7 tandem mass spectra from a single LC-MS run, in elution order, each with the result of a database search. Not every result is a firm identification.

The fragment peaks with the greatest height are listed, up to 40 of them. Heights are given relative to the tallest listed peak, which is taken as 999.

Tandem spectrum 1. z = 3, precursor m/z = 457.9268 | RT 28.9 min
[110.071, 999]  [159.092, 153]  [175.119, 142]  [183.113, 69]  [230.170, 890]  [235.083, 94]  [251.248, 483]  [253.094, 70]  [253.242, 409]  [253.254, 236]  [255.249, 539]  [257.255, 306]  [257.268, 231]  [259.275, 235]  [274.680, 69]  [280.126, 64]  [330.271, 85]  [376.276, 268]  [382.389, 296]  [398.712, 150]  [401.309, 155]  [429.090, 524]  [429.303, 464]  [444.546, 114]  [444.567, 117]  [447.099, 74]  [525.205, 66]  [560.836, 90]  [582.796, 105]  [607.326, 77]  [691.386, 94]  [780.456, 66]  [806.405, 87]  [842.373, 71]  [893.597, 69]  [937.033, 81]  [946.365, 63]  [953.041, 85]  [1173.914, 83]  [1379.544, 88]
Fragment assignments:
y1: 376.28
y4: 691.39
y5: 806.41
b2: 429.30
b5++: 398.71
b3-H2O++: 274.68
a1: 330.27
a2: 401.31
imm(H): 110.07
cleaved tag: 230.17
Best hit: K(tmt)AHDDAEK(tmt) (favoured) or (tmt)-KAHDDAEK(tmt) (outside chance)
The fragments leave the site open.

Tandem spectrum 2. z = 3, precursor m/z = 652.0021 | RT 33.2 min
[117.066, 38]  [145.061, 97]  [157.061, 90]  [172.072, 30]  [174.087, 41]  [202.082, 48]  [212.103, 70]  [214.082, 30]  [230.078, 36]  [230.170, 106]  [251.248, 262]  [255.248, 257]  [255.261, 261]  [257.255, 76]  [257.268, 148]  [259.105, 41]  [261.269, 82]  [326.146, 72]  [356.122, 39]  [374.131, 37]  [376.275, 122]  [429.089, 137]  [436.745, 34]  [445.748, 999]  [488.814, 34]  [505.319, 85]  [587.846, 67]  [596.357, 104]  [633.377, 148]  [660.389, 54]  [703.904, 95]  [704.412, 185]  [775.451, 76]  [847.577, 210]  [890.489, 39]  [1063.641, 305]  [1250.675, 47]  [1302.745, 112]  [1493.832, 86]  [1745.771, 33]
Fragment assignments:
y1: 376.28
y4: 847.58
y5++: 488.81
y6: 1063.64
y7++: 596.36
y8++: 660.39
y9++: 703.90
y10: 1493.83
b2: 145.06
b3: 202.08
b4: 259.11
b5: 374.13
y7-NH3++: 587.85
y8-NH3: 1302.75
b5-H2O: 356.12
a2: 117.07
a3: 174.09
int(GGG): 172.07
int(GGD): 230.08
cleaved tag: 230.17
Best hit: SGGGDSSSQQSEGGK(tmt)K(tmt) (secure)
Molecular formula: C72[13C]8H134N22[15N]2O32
Precursor error: +2.0 ppm

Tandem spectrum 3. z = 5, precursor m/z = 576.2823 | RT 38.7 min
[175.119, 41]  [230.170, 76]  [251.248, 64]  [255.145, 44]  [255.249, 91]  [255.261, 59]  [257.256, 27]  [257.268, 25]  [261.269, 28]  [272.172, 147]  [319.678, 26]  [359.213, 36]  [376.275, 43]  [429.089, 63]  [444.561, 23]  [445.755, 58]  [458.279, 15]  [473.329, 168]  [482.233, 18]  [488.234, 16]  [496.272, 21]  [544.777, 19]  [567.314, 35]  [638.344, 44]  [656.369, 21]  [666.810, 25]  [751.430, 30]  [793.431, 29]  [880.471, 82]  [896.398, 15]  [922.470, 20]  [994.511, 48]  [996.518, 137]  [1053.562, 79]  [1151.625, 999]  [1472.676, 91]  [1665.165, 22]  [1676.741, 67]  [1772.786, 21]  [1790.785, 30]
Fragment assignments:
y1: 376.28
y2: 473.33
b10++: 666.81
b14: 1676.74
b15: 1790.79
b4-H2O: 638.34
b4-H2O++: 319.68
b12-H2O: 1472.68
b15-H2O: 1772.79
cleaved tag: 230.17
Best hit: (tmt)-SHTTEHGHTDGTAN(deam)NNVDQSAPK(tmt) (favoured) or (tmt)-SHTTEHGHTDGTANN(deam)NVDQSAPK(tmt) (outside chance)
The fragments leave the site open.

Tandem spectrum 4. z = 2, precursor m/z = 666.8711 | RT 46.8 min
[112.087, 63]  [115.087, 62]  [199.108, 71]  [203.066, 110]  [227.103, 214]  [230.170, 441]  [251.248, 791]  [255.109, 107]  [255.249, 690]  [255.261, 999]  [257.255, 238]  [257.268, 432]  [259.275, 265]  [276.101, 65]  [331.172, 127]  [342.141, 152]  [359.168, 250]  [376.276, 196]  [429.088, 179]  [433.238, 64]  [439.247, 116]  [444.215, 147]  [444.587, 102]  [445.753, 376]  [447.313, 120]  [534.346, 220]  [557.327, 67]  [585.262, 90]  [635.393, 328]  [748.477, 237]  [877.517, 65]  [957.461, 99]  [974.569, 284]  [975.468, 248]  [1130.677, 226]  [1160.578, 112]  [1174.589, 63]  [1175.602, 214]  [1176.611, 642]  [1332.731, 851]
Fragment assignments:
y1: 376.28
y2: 447.31
y3: 534.35
y4: 635.39
y5: 748.48
y6: 877.52
y7: 974.57
y8: 1130.68
b2: 203.07
b3: 359.17
b5: 585.26
b9: 957.46
y8-NH3++: 557.33
b3-NH3: 342.14
a3: 331.17
prec: 1332.73
imm(R-NH3): 112.09
cleaved tag: 230.17
Best hit: SDRPELTSAK(tmt) (secure)
Molecular formula: C53[13C]4H98N15[15N]O20
Precursor error: +2.1 ppm

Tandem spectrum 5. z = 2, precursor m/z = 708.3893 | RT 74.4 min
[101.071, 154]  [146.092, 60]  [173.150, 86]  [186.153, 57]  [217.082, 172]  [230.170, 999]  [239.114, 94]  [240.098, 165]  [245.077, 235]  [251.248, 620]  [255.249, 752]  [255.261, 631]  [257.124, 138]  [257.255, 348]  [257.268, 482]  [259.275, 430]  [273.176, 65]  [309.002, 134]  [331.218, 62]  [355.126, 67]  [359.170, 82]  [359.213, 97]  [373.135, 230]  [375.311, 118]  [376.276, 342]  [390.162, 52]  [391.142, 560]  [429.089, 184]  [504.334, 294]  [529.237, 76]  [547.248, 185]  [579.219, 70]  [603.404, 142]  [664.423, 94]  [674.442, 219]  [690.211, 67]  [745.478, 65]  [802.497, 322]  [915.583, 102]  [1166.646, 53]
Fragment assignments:
y1: 376.28
y2: 504.33
y3: 603.40
y4: 674.44
y5: 745.48
y6: 802.50
y7: 915.58
b2: 245.08
b3: 373.14
b3-H2O: 355.13
a2: 217.08
imm(Q): 101.07
cleaved tag: 230.17
Best hit: DEQQIGAAVQK(tmt) (secure)
Molecular formula: C57[13C]4H103N16[15N]O21
Precursor error: +1.5 ppm

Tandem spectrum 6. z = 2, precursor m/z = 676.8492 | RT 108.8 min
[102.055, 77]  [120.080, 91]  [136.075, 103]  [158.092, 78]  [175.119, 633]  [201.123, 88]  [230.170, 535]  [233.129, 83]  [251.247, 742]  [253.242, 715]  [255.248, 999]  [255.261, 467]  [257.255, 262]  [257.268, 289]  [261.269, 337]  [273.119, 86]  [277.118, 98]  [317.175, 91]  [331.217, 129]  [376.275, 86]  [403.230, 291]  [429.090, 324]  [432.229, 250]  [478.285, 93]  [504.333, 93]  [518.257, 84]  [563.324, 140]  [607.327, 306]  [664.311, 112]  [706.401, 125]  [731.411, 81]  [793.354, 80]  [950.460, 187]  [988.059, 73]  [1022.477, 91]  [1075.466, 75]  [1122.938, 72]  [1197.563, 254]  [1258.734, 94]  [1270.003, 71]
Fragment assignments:
y1: 175.12
y3: 403.23
y4: 518.26
y8: 1022.48
b1: 331.22
b2: 478.29
b3: 607.33
b4: 706.40
b6: 950.46
y1-NH3: 158.09
y2-NH3: 273.12
imm(E): 102.06
imm(F): 120.08
cleaved tag: 230.17
Best hit: (tmt)-TFEVEDLDR (secure)
Molecular formula: C56[13C]4H94N13[15N]O21
Precursor error: +1.2 ppm

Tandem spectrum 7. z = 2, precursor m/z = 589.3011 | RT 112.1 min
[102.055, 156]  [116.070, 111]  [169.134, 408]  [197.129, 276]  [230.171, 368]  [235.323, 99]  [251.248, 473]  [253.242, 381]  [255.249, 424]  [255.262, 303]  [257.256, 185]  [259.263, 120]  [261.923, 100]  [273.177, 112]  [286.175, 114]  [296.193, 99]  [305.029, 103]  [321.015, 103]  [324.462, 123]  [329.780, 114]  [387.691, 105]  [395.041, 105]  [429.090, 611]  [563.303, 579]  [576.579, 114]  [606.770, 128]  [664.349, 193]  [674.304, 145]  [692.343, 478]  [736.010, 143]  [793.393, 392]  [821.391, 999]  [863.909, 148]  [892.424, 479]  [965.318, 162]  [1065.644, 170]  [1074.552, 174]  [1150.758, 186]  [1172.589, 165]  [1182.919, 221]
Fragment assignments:
y3: 286.18
b3: 563.30
b4: 692.34
b5: 821.39
b6: 892.42
a4: 664.35
a5: 793.39
imm(E): 102.06
cleaved tag: 230.17
Best hit: (tmt)-FADEEAPVA (probable)
Molecular formula: C50[13C]4H81N10[15N]O18
Precursor error: +0.9 ppm

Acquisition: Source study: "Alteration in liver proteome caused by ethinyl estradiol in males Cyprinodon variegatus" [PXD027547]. Species: Cyprinodon variegatus. Recorded for this sample: run type: fraction series; material: liver; sex: male; TMT mix: 5 ethinyl estradiol 100 ng/L pools and 5 solvent control (DMSO) pools; time: 7 days exposure. Enzyme: trypsin. Spectra were acquired on LTQ Orbitrap Elite.